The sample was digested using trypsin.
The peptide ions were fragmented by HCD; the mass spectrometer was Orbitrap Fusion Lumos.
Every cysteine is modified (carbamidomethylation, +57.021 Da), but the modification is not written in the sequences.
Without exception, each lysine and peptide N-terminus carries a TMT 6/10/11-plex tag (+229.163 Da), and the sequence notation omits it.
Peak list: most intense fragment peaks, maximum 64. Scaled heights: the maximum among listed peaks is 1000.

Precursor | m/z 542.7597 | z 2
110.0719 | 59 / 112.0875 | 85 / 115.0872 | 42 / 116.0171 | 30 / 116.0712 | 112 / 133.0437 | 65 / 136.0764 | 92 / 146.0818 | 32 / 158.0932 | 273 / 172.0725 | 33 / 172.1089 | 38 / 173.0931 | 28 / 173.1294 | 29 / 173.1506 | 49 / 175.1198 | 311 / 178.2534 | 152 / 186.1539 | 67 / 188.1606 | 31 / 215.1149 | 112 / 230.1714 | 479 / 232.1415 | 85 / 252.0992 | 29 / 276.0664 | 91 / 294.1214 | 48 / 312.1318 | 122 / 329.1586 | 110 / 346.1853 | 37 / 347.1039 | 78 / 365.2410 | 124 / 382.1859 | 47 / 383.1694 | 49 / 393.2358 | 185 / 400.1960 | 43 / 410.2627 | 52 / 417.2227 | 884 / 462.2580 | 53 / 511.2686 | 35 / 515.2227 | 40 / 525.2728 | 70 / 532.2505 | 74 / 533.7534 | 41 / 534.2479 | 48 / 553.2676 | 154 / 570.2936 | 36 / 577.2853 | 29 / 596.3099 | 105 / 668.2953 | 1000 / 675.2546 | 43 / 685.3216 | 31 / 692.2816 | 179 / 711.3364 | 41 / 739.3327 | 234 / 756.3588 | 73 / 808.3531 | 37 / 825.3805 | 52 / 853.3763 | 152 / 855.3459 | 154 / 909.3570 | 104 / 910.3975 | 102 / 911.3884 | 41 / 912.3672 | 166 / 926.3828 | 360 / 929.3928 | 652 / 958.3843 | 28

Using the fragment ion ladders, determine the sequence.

Precursor record: m/z 542.7597 | charge 2+ | neutral mass 1083.505 Da.

y ions, from the C-terminus, starting at water plus a proton (19.018):
y1 175.1198: +156.1020 = R
y2 232.1415: +57.0217 = G
y3 346.1853: +114.0438 = N
y4 417.2227: +71.0374 = A
y5 532.2505: +115.0278 = D
y6 692.2816: +160.0311 = C(+57.02)
Last y -> MH+ (whole peptide): 392.23 = Y with the terminal +229.16

b series, N-terminal end first, starting from the mass of a proton (1.007):
b1 393.2358: +392.2285 = Y with the terminal +229.16
b2 553.2676: +160.0318 = C(+57.02)
b3 668.2953: +115.0277 = D
b4 739.3327: +71.0374 = A
b5 853.3763: +114.0436 = N
b6 910.3975: +57.0212 = G
Mass difference, last b ion to MH+ minus H2O: 156.10 = R

The peptide YCDANGR is the match, with a theoretical mass of 1083.497 Da.

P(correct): 99%
Fragment ions: 112.0875 [immonium R-NH3], 133.0437 [immonium C(cam)], 136.0764 [immonium Y], 158.0932 [y1-NH3], 172.0725 [int NG], 175.1198 [y1], 215.1149 [y2-NH3], 230.1714 [whole tag], 232.1415 [y2], 276.0664 [int CD], 329.1586 [y3-NH3], 346.1853 [y3], 347.1039 [int CDA], 365.2410 [a1], 393.2358 [b1], 400.1960 [y4-NH3], 417.2227 [y4], 515.2227 [y5-NH3], 525.2728 [a2], 532.2505 [y5], 533.7534 [parent-H2O^2], 534.2479 [parent-NH3^2], 553.2676 [b2], 668.2953 [b3], 675.2546 [y6-NH3], 692.2816 [y6], 711.3364 [a4], 739.3327 [b4], 825.3805 [a5], 853.3763 [b5], 910.3975 [b6]